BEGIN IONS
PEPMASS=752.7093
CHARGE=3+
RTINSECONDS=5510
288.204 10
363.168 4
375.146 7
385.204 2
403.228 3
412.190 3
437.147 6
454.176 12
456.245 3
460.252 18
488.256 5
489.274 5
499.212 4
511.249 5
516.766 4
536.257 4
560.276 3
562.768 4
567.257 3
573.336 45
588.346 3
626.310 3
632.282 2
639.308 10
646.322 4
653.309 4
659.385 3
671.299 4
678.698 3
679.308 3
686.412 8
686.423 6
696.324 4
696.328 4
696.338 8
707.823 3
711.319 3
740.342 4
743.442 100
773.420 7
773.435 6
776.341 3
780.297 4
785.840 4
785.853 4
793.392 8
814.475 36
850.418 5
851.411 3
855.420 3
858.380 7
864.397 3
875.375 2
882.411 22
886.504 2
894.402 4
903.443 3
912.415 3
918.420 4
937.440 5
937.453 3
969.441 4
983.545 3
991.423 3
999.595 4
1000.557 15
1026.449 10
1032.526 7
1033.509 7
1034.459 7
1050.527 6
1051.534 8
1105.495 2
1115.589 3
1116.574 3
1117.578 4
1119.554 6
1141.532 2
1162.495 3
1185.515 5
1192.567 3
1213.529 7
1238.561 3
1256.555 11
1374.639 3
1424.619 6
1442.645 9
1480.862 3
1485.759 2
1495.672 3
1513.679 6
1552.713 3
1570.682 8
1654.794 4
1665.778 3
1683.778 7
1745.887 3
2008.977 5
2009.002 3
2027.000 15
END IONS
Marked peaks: 288.204 [y2 +IR] | 403.228 [y3 +D] | 460.252 [y4 +G] | 573.336 [y5 +I] | 686.423 [y6 +I] | 743.442 [y7 +G] | 814.475 [y8 +A] | 1000.557 [y9 +W] | 1115.589 [y10 +D] | 1745.887 [y16] | 2027.000 [y19 +PPS] | 511.249 [b5] | 639.308 [b6 +Q] | 696.328 [b7 +G] | 882.411 [b8 +W] | 969.441 [b9 +S] | 1141.532 [b11 +TA] | 1256.555 [b12 +D] | 1442.645 [b13 +W] | 1513.679 [b14 +A] | 1570.682 [b15 +G] | 1683.778 [b16 +I] | 983.545 [y9-NH3] | 2008.977 [y19-H2O] | 679.308 [b7-NH3] | 864.397 [b8-H2O] | 1238.561 [b12-H2O] | 1424.619 [b13-H2O] | 1495.672 [b14-H2O] | 1665.778 [b16-H2O] | 653.309 [internal PPSQGW]
Interpretation: QTPPSQGWSTADWAGIIGDIR (prob. 99%)
Molecular formula: C100H150N28O32 | Source protein: Capsid and scaffold protein (A0A6M4B771) | Order taken from the database: Q1-T2, P3-S5, T10-A11, I20-R21

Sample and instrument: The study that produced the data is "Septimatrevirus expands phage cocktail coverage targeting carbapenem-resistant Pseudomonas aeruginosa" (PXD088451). Proteolysis: trypsin. The mass spectrometer used for acquisition was timsTOF HT.